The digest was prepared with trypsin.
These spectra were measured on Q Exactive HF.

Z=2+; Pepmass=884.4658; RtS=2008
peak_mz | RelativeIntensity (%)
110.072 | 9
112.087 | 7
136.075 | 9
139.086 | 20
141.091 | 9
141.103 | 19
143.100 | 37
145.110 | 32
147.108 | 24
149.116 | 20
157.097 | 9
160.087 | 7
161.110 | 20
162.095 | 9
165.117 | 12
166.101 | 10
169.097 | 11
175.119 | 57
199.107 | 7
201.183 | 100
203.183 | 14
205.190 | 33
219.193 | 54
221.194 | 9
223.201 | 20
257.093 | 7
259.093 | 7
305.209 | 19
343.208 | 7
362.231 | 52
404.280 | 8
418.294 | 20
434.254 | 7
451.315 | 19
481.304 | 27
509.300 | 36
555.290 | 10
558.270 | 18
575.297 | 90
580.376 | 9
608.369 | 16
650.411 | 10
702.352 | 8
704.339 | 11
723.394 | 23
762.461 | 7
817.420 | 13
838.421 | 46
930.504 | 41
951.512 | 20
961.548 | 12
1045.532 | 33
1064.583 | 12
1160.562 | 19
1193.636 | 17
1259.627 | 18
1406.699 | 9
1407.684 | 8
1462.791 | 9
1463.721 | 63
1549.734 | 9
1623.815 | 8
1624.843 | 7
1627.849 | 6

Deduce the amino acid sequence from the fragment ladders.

Given a precursor m/z of 884.4658 and a charge of 2+, the neutral mass equals 1766.917 Da.

y ladder as read from the C-terminus, with water plus a proton (19.018) as the base:
y1 175.119: +156.101 = R
y? 575.297: +400.178 = an unread stretch
y? 704.339: +129.042 = E
y? 817.420: +113.081 = L/I
y? 930.504: +113.084 = L/I
y? 1045.532: +115.028 = D
y? 1160.562: +115.030 = D
y? 1259.627: +99.065 = V
y? 1406.699: +147.072 = F
From the final y ion to the whole peptide (MH+): 361.23 = G with the terminal +304.21

b ladder from the N-terminus, baseline proton = 1.007:
b1 362.231: +361.224 = G with the terminal +304.21
b2 509.300: +147.069 = F
b3 608.369: +99.069 = V
b4 723.394: +115.025 = D
b5 838.421: +115.027 = D
b6 951.512: +113.091 = L/I
b7 1064.583: +113.071 = L/I
b8 1193.636: +129.053 = E

The steps fix [iTRAQ8plex]-GFVDDLLE[400.178]R, where a mass stands for residues that they leave open. Each L may be isoleucine.

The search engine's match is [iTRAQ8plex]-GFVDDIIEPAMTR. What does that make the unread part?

400.178 Da is PAMT, whose residues add up to 400.178.
Peptide mass: 1766.918 Da (calculated).

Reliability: almost certain, 99%
Peak annotations:
175.119  y1 +R
575.297  y5
704.339  y6 +E
817.420  y7 +I
930.504  y8 +I
1045.532  y9 +D
1160.562  y10 +D
1259.627  y11 +V
1406.699  y12 +F
362.231  b1 +[iTRAQ8plex]-G
509.300  b2 +F
608.369  b3 +V
723.394  b4 +D
838.421  b5 +D
951.512  b6 +I
1064.583  b7 +I
1193.636  b8 +E
558.270  y5-NH3
481.304  a2
580.376  a3
141.103  int. PA-CO
169.097  int. PA
112.087  imm R-NH3
305.209  whole tag